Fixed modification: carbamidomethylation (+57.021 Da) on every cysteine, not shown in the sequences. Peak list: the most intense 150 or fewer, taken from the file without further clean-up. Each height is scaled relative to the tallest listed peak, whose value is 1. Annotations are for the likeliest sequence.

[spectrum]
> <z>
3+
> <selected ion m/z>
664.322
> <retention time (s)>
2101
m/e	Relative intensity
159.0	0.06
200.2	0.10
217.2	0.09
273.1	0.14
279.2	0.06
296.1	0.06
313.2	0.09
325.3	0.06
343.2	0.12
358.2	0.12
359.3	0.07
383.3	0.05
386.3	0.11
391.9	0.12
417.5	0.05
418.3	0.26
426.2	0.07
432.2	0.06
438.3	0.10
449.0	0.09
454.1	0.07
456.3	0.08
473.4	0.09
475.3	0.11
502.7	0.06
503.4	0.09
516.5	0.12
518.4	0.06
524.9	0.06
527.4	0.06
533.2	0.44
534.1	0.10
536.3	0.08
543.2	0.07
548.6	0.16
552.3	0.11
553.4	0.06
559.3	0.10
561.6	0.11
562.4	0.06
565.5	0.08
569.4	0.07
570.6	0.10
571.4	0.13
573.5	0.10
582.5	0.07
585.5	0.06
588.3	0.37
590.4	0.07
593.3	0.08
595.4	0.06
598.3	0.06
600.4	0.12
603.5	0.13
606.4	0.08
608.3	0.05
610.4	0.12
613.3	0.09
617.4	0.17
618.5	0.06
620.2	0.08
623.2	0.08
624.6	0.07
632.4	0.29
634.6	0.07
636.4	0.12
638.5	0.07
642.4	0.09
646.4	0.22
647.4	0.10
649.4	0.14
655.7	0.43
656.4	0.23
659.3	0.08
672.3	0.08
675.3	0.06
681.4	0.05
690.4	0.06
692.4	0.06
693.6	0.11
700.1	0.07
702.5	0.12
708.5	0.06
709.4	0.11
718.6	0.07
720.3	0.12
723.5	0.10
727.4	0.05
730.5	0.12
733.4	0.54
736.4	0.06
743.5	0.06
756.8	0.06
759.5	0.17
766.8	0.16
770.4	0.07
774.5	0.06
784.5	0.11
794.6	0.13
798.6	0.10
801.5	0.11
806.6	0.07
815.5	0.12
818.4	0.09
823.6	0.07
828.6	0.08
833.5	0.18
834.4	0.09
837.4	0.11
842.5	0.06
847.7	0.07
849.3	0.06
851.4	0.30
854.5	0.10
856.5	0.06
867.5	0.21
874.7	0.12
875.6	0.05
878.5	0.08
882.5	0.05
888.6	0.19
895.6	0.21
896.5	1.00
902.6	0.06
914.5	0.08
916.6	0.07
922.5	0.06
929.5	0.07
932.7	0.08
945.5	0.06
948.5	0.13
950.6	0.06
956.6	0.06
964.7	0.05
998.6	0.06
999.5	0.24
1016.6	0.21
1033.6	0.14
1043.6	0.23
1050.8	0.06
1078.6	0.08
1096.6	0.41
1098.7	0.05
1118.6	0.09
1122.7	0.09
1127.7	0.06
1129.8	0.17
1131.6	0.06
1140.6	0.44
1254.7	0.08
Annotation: y4 = 418.3; y5 +D = 533.2; y6 +V = 632.4; y7 +T = 733.4; y8 +Y = 896.5; y8(2+) = 449.0; y9 +F = 1043.6; y10 +P = 1140.6; y11 +N = 1254.7; b2 +SA = 159.0; b3 +N = 273.1; b4 +I = 386.3; b8 = 851.4; b9 +P = 948.5; y3-H2O = 343.2; b7-NH3 = 720.3; a7 = 709.4; y5+i = 534.1
Match: SANISYTNPFYTVDGVSR (near certain, 99%)
Modifications: none; Monoisotopic mass: 1989.9432 Da; Share of listed intensity explained: 26%; Bonds covered: 11 of 17; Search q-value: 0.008; Precursor neutral mass: 1989.944 Da; Peptide ends: one end was not made by the enzyme; Order taken from the database: S1-A2, S5-T7, G15-R18

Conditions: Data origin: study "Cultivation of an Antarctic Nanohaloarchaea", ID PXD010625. Conditions of this sample: run type: fraction series; organism: Candidatus Nanohaloarchaeum antarcticus with Halorubrum lacusprofundi (enrichment co-culture); material: cells (whole cell protein extract); extract: SDS-PAGE gel slice, in-gel trypsin digest; fraction: gel slice 95-175 kDa. Enzymatic digestion was performed using trypsin. Measured on Orbitrap Fusion Lumos. Fragment masses are of low resolution, good to about 0.5 m/z.